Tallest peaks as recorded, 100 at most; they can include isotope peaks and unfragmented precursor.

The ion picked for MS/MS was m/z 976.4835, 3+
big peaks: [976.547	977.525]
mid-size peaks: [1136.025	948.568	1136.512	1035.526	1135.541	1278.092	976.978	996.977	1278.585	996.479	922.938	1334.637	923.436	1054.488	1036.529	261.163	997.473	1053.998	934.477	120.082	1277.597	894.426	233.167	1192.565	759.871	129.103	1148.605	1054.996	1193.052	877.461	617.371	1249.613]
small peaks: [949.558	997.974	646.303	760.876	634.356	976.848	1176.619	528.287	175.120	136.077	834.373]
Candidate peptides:
* FLLGNLYDFGPGDQVPYDRLPEMDR (prob. 0.90)
Formula: C133H195N33O40S | Bonds covered: 10 of 24 | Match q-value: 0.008 | Precursor neutral mass: 2926.429 Da | Residues the ladder does not order: F1-L2, G4-L6, P11-D13, Q14-V15, P16-D24
Annotated peaks: F immonium = 120.082; Y immonium = 136.077; y1 = 175.120; a2 = 233.167; b2 = 261.163; b5-NH3 = 528.287; y10^2 = 646.303; y12^2 = 759.871; y15^2 = 894.426; y16^2 = 922.938; y16^2+i = 923.436; y17^2 = 996.479; y17^2+i = 996.977; y17^2+2i = 997.473; y17^2+3i = 997.974; y18^2 = 1053.998; y19^2 = 1135.541; y22^2 = 1277.597; y22^2+i = 1278.092; y22^2+2i = 1278.585

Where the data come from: Species sampled: Desulfofundulus sp. TPOSR. Conditions of this sample: strain: TPOSR (DSM 110707); genome: GCF_011393055.1; material: cells; treatment: lactate (20 mM) as electron donor; time: mid-exponential phase. The protein sample was treated with trypsin for digestion. Spectra were recorded on Orbitrap Exploris 480 using HCD fragmentation.